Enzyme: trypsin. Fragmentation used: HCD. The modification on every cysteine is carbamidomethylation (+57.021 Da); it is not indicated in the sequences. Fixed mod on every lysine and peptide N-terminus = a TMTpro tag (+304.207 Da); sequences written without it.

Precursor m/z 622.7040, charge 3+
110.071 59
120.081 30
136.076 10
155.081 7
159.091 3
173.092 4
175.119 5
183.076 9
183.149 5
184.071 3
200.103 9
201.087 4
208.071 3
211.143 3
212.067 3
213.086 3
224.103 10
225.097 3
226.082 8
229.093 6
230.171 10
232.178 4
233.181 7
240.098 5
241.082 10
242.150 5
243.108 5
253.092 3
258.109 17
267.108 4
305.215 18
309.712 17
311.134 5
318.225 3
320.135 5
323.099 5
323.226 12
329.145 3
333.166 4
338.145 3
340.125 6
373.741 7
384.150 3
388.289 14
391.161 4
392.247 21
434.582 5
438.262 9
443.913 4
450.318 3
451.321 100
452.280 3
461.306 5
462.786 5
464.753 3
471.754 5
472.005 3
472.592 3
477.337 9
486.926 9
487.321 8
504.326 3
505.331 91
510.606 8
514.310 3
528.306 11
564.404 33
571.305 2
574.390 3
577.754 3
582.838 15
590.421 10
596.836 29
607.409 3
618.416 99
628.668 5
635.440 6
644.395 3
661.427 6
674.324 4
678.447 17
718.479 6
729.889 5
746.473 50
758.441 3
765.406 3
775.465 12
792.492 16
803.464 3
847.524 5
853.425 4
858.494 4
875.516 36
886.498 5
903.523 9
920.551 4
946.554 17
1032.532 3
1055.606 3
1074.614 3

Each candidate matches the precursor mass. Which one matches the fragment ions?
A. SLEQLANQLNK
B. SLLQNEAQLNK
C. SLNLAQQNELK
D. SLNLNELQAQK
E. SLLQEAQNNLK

Result: E, SLLQEAQNNLK.

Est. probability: 0.99
Assigned peaks: 173.092 (internal-EA-CO); 183.076 (internal-EA-H2O); 200.103 (internal-AQ); 201.087 (internal-EA); 229.093 (internal-NN); 240.098 (internal-QE-H2O); 242.150 (internal-LQ); 243.108 (internal-QN); 258.109 (internal-QE); 305.215 (tag ion); 311.134 (internal-QEA-H2O); 329.145 (internal-QEA); 392.247 (b1); 451.321 (y1); 477.337 (a2); 487.321 (b2-H2O); 505.331 (b2); 564.404 (y2); 590.421 (a3); 618.416 (b3); 661.427 (y3-NH3); 678.447 (y3); 718.479 (a4); 746.473 (b4); 775.465 (y4-NH3); 792.492 (y4); 847.524 (a5); 858.494 (b5-NH3); 875.516 (b5); 903.523 (y5-NH3); 920.551 (y5); 946.554 (b6); 1074.614 (b7)